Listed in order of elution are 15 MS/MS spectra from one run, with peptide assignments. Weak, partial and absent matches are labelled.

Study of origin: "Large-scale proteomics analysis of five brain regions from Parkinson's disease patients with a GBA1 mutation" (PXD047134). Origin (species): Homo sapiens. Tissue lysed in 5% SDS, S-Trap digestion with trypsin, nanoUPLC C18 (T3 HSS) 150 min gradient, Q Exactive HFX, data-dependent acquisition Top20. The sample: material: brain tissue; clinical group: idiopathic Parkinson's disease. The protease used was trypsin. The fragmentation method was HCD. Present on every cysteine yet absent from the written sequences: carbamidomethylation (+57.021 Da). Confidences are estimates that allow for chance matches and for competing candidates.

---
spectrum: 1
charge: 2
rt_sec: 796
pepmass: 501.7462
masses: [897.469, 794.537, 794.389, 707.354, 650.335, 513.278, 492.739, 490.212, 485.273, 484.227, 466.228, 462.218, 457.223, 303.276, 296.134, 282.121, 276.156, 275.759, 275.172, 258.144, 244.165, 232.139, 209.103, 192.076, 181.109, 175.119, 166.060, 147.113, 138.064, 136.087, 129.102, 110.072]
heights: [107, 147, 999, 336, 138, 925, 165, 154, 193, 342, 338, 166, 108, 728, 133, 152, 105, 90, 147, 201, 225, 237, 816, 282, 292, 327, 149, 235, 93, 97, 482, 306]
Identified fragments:
* 175.119 = y1
* 513.278 = y5
* 650.335 = y6
* 707.354 = y7
* 794.389 = y8
* 466.228 = y9^2
* 209.103 = b2
* 296.134 = b3
* 490.212 = b5
* 457.223 = y9-H2O^2
* 181.109 = a2
* 462.218 = a5
* 492.739 = p-H2O^2
* 282.121 = internal HSG
* 110.072 = Imm-H
Best hit: AHSGHPGSPR (confidence 0.99)

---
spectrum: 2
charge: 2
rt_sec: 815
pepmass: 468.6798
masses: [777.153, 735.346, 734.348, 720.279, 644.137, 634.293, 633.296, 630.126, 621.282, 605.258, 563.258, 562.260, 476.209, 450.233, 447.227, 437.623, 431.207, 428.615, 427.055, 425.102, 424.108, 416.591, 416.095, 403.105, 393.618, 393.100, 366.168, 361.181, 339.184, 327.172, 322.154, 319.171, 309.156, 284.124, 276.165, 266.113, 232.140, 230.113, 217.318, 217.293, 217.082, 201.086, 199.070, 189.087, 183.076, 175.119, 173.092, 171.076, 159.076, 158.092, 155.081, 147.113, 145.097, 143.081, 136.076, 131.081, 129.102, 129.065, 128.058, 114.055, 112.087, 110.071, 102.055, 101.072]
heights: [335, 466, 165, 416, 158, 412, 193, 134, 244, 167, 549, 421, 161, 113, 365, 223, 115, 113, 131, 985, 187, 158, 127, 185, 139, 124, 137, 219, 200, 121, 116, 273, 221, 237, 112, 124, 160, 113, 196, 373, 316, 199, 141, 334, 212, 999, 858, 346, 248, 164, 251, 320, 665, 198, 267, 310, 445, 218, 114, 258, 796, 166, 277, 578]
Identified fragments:
* 175.119 = y1
* 232.140 = y2
* 361.181 = y3
* 476.209 = y4
* 605.258 = y5
* 720.279 = y6
* 217.082 = b2
* 158.092 = y1-NH3
* 199.070 = b2-H2O
* 189.087 = a2
* 102.055 = Imm-E
* 112.087 = Imm-R-NH3
Best hit: TDDEDEGR (confidence 0.99)

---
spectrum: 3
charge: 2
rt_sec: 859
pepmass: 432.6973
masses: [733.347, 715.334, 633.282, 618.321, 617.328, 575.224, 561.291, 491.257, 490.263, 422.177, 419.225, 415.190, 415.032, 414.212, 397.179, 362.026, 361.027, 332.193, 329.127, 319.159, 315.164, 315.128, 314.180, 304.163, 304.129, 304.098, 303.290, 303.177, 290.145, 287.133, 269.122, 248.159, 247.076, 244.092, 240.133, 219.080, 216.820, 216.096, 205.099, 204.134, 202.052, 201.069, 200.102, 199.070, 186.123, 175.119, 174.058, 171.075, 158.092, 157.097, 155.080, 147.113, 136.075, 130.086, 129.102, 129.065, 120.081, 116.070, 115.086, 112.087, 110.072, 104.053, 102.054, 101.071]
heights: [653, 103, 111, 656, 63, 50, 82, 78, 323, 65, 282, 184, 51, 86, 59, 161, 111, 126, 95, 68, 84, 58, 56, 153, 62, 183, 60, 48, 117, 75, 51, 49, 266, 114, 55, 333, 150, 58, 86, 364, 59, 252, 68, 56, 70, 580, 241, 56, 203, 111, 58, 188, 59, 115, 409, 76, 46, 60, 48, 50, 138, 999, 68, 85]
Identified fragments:
* 147.113 = y1
* 204.134 = y2
* 332.193 = y3
* 419.225 = y4
* 490.263 = y5
* 618.321 = y7
* 733.347 = y8
* 247.076 = b2
* 304.098 = b3
* 129.102 = y1-H2O
* 130.086 = y1-NH3
* 186.123 = y2-H2O
* 315.164 = y3-NH3
* 715.334 = y8-H2O
* 219.080 = a2
* 129.065 = internal GA
* 200.102 = internal GAA
* 216.096 = internal SQ
* 244.092 = internal DGA
* 269.122 = internal ASQ-H2O
* 287.133 = internal ASQ
* 315.128 = internal DGAA
* 101.071 = Imm-Q
* 104.053 = Imm-M
Best hit: MDGAASQGK (confidence 0.99)

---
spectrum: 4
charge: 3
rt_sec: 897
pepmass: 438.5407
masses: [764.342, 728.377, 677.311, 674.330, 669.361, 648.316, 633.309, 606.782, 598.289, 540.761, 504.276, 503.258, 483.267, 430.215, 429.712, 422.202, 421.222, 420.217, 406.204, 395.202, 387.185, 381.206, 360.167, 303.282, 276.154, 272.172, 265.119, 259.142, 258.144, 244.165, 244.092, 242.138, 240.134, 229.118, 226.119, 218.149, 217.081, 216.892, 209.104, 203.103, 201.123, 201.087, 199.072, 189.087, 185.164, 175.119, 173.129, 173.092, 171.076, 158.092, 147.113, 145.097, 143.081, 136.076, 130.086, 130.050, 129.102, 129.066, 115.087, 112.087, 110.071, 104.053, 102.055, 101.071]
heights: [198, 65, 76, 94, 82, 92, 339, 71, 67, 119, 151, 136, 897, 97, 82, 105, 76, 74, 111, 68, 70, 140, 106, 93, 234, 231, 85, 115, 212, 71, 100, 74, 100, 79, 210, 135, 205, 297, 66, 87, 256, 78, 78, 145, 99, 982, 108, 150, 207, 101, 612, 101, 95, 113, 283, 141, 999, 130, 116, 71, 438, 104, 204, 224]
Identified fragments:
* 175.119 = y1
* 272.172 = y2
* 483.267 = y4
* 242.138 = y4^2
* 598.289 = y5
* 606.782 = y10^2
* 217.081 = b2
* 158.092 = y1-NH3
* 540.761 = y9-NH3^2
* 199.072 = b2-H2O
* 189.087 = a2
* 101.071 = Imm-Q
* 102.055 = Imm-E
* 112.087 = Imm-R-NH3
Best hit: TDQENKDPNPR (confidence 0.99)

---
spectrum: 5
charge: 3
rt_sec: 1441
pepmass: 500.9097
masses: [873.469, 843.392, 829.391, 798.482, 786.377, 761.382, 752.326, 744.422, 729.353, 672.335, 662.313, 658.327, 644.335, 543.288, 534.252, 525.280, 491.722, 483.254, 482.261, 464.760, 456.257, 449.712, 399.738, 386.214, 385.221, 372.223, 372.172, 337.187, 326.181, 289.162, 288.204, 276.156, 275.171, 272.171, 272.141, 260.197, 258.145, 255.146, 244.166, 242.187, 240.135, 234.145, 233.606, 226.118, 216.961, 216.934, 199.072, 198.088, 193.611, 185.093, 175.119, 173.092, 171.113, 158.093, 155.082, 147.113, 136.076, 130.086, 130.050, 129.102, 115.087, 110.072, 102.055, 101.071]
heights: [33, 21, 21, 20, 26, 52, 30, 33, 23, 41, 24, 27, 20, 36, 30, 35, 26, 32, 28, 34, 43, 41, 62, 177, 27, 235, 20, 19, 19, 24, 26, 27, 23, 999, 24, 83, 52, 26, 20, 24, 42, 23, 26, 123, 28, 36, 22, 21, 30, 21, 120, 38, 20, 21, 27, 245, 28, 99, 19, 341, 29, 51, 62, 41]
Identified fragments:
* 175.119 = y1
* 289.162 = y3
* 386.214 = y4
* 193.611 = y4^2
* 658.327 = y7
* 829.391 = y10
* 385.221 = b3
* 456.257 = b4
* 543.288 = b5
* 672.335 = b6
* 729.353 = b7
* 786.377 = b8
* 843.392 = b9
* 158.093 = y1-NH3
* 525.280 = b5-H2O
* 644.335 = a6
* 102.055 = Imm-E
Best hit: RLDASEGGGGTNPGGR (confidence 0.99)

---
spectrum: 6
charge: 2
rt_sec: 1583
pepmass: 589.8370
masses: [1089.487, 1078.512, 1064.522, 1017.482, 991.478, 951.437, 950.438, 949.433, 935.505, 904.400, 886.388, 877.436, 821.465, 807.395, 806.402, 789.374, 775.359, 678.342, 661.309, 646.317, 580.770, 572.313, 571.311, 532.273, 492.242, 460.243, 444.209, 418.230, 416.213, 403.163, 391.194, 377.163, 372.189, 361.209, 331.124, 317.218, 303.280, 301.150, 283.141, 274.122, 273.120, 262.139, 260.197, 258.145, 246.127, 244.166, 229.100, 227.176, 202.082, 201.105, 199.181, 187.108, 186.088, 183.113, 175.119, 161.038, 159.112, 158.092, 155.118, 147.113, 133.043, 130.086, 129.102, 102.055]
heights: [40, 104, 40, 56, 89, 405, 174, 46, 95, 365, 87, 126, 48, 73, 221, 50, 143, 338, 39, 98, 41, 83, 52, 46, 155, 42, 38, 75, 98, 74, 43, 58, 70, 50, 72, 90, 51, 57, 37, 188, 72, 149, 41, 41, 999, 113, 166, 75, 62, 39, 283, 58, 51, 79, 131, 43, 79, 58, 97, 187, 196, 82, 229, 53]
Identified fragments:
* 147.113 = y1
* 244.166 = y2
* 821.465 = b8
* 935.505 = b9
* 129.102 = y1-H2O
* 130.086 = y1-NH3
Best hit: RPAITPANNPK (confidence 0.90)
Probably co-isolated: CLEENNGVDK [z=2] - y2 262.139, b2 274.122, y3 361.209, b3 403.163, y4 418.230, y5 532.273, y6 646.317, y7 775.359, y8 904.400, y9 1017.482

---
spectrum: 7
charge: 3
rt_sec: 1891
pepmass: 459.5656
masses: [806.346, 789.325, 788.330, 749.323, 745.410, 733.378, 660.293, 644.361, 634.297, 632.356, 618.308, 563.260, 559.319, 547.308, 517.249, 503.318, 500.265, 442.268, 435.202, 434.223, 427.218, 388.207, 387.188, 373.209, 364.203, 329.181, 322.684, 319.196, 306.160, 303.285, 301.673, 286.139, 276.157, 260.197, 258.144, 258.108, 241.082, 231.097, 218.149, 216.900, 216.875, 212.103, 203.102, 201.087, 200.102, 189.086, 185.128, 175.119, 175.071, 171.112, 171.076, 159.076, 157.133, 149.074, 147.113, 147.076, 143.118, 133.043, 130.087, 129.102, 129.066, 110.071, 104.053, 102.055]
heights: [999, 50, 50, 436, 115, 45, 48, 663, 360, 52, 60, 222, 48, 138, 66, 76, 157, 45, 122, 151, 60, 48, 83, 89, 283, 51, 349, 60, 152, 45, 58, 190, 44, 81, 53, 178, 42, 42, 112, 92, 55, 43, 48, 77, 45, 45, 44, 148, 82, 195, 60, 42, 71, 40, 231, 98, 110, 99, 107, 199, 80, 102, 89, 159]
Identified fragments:
* 147.113 = y1
* 276.157 = y2
* 203.102 = y3^2
* 618.308 = y5
* 388.207 = b3
* 517.249 = b4
* 129.102 = y1-H2O
* 130.087 = y1-NH3
* 258.144 = y2-H2O
* 387.188 = y3-H2O
* 102.055 = Imm-E
* 110.071 = Imm-H
Best hit: LHHELENVEEK (confidence 0.90)
Probably co-isolated: LGDAQEMR [z=2] - b2 171.112, y1 175.119, b3 286.139, y2 306.160, y3 435.202, y4 563.260, y5 634.297, y6 749.323, y7 806.346

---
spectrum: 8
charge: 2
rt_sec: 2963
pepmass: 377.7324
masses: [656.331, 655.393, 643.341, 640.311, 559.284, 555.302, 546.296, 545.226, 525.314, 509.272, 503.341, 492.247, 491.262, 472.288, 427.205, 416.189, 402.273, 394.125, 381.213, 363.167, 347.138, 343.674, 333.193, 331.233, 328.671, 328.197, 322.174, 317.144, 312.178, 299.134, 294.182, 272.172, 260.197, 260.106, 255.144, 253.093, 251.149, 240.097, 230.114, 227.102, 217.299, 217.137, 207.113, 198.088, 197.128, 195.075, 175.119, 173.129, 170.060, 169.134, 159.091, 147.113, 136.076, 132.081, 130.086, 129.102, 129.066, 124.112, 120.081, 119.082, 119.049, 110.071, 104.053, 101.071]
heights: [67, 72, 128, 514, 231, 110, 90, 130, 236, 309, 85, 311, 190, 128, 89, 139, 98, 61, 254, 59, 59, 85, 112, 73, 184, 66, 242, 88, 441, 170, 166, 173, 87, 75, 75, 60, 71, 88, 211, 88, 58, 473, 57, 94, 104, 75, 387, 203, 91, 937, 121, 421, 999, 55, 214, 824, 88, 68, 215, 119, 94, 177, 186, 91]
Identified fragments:
* 175.119 = y1
* 525.314 = y5
Best hit: KTPGPVR (confidence 0.85)

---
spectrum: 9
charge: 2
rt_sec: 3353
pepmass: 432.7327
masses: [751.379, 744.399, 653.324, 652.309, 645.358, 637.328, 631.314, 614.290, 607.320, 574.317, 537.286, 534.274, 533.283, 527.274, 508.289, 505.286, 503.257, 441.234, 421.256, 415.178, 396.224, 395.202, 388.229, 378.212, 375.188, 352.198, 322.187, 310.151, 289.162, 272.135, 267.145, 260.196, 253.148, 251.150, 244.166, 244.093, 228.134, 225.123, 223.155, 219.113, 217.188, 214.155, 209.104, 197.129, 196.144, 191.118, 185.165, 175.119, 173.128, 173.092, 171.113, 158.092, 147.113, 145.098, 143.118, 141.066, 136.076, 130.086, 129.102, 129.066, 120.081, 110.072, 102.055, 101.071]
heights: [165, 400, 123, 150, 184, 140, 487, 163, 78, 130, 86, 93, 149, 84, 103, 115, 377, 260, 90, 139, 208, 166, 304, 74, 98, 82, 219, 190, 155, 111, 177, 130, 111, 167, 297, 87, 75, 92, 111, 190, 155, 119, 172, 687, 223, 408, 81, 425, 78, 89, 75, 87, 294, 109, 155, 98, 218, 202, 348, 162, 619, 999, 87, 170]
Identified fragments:
* 175.119 = y1
* 395.202 = y3
* 508.289 = y4
* 637.328 = y5
* 751.379 = y6
* 228.134 = b2
* 527.274 = b5
* 158.092 = y1-NH3
* 102.055 = Imm-E
* 136.076 = Imm-Y
Best hit: LNELGYR (confidence 0.90)
Probably co-isolated: QLTAHLQDVNR [z=3] - y2 289.162, y3 388.229, y4 503.257, y5 631.314, y6 744.399

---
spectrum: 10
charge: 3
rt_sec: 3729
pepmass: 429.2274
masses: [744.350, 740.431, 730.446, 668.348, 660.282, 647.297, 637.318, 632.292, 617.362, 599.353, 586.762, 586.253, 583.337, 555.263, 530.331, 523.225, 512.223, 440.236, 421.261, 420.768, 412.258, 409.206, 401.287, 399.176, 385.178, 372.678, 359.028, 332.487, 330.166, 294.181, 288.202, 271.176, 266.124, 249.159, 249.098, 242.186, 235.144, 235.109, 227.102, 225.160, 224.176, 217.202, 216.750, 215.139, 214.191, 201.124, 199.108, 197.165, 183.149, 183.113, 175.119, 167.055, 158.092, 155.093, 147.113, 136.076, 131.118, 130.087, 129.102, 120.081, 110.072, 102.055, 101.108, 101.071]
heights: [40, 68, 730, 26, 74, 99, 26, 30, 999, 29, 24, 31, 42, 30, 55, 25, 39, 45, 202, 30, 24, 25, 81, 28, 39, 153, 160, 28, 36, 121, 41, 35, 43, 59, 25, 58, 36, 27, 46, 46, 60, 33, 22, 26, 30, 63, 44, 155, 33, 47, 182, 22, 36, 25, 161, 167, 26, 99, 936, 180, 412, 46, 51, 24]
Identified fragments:
* 175.119 = y1
* 440.236 = y4
* 555.263 = y5
* 668.348 = y6
* 158.092 = y1-NH3
* 249.159 = a2
* 101.071 = Imm-Q
* 110.072 = Imm-H
* 136.076 = Imm-Y
Best hit: LYVNQLDHGAR (confidence 0.75)

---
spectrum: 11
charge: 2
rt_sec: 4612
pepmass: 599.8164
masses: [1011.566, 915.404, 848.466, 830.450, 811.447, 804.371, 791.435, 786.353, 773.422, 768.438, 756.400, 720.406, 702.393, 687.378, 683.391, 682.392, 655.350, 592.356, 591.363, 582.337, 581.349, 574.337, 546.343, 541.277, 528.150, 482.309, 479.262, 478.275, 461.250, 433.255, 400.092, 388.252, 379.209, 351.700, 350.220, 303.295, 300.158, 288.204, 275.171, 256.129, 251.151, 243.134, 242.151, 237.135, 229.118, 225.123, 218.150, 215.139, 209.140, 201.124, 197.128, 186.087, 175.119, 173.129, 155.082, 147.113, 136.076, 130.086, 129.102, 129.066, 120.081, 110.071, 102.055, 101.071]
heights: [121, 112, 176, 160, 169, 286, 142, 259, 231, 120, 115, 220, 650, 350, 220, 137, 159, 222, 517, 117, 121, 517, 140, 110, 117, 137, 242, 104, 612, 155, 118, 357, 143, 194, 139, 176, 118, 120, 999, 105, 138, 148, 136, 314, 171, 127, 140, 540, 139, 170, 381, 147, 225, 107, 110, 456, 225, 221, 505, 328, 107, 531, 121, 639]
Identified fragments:
* 175.119 = y1
* 655.350 = y5
* 768.438 = y6
* 229.118 = b2
* 300.158 = b3
* 541.277 = y9-H2O^2
* 201.124 = a2
* 102.055 = Imm-E
* 110.071 = Imm-H
Best hit: VEAMLHTLER (confidence 0.90)

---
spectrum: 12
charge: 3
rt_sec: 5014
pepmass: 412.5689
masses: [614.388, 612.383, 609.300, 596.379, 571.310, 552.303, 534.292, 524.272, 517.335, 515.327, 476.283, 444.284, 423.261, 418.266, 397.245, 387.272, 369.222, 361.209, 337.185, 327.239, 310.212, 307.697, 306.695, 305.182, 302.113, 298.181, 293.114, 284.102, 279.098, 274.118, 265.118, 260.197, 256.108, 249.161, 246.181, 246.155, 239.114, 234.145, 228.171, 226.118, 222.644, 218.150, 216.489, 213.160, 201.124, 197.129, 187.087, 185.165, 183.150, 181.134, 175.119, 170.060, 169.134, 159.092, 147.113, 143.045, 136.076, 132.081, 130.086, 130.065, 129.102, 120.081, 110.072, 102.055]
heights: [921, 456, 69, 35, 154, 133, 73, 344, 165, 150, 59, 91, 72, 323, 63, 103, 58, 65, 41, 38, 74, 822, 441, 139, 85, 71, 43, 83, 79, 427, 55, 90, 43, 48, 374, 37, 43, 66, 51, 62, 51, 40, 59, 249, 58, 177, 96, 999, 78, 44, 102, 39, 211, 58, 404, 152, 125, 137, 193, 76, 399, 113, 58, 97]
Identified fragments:
* 147.113 = y1
* 260.197 = y2
* 423.261 = y3
* 552.303 = y4
* 228.171 = b2
* 327.239 = b3
* 571.310 = b5
* 129.102 = y1-H2O
* 130.086 = y1-NH3
* 534.292 = y4-H2O
* 310.212 = b3-NH3
* 102.055 = Imm-E
* 136.076 = Imm-Y
Best hit: KVVEDIEYLK (confidence 0.90)

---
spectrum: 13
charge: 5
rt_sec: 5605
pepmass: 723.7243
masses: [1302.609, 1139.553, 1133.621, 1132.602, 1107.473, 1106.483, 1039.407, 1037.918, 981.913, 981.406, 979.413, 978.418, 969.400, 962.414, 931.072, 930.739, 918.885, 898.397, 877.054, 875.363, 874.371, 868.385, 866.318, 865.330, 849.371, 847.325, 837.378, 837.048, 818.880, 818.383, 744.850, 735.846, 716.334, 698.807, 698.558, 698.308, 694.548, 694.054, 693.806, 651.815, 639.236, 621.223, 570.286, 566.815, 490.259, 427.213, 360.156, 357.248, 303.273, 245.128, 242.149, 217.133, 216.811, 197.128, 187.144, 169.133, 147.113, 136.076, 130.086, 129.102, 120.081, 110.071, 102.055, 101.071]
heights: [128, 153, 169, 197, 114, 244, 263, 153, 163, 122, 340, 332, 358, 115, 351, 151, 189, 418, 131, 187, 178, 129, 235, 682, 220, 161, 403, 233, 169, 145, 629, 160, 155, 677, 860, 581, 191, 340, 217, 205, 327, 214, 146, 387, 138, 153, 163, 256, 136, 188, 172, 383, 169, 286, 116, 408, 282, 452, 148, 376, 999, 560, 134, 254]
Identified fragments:
* 147.113 = y1
* 357.248 = y3
* 1139.553 = y10
* 570.286 = y10^2
* 1302.609 = y11
* 651.815 = y11^2
* 716.334 = y12^2
* 744.850 = y13^2
* 818.383 = y14^2
* 837.048 = y22^3
* 639.236 = b6
* 865.330 = b8
* 978.418 = b9
* 1106.483 = b10
* 129.102 = y1-H2O
* 130.086 = y1-NH3
* 735.846 = y13-H2O^2
* 621.223 = b6-H2O
* 847.325 = b8-H2O
* 981.406 = b18-H2O^2
* 981.913 = b18-NH3^2
* 102.055 = a1
* 101.071 = Imm-Q
* 110.071 = Imm-H
* 120.081 = Imm-F
* 136.076 = Imm-Y
* 818.880 = y14^2 13C
* 837.378 = y22^3 13C
* 979.413 = b9 13C
Best hit: EDAHADPEIQPMKEDDGTFGEYSDAEDHKPLK (confidence 0.90)

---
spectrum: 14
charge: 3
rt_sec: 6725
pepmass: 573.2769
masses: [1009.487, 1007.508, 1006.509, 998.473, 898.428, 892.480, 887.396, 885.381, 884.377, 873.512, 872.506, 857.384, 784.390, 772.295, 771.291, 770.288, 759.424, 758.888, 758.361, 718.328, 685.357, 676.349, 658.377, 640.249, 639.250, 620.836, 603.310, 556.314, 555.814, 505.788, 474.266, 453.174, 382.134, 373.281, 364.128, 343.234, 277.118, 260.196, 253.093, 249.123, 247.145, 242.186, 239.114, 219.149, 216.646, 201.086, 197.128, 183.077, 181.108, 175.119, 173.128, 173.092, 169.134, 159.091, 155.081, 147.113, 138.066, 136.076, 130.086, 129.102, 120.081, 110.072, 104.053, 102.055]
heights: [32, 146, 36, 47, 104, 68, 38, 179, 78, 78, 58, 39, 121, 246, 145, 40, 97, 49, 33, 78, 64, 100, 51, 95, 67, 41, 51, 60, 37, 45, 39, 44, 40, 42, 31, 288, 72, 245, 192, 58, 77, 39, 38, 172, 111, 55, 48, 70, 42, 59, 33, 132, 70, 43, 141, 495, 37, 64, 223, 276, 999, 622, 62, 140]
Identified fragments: no ion series assigned
Best hit: none found
Several fragments fit a peptide of similar m/z: HDEAWMILK [z=2] - y1 147.113, b2 253.093, y2 260.196, y3 373.281, b3 382.134, b4 453.174, b5 639.250, b6 770.288

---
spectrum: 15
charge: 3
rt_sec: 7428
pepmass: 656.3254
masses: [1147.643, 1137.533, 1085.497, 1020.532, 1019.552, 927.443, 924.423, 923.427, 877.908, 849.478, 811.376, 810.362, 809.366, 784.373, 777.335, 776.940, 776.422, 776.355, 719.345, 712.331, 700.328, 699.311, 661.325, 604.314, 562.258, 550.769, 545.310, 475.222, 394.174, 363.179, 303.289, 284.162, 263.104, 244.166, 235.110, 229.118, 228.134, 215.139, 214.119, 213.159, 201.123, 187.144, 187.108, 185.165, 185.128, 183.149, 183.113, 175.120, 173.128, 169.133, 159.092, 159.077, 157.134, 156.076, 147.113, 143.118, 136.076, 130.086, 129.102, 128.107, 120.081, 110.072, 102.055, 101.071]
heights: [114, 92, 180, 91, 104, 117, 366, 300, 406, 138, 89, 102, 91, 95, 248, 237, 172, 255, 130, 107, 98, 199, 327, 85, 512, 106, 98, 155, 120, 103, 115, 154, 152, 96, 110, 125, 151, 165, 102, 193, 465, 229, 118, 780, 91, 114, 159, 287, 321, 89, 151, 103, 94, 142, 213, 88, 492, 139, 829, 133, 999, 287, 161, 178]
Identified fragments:
* 147.113 = y1
* 394.174 = y3
* 719.345 = y11^2
* 877.908 = y14^2
* 927.443 = y15^2
* 213.159 = b2
* 129.102 = y1-H2O
* 130.086 = y1-NH3
* 661.325 = y5-H2O
* 185.165 = a2
* 102.055 = Imm-E
* 159.092 = Imm-W
Best hit: LVSTECLMTRPWVCSK (confidence 0.90)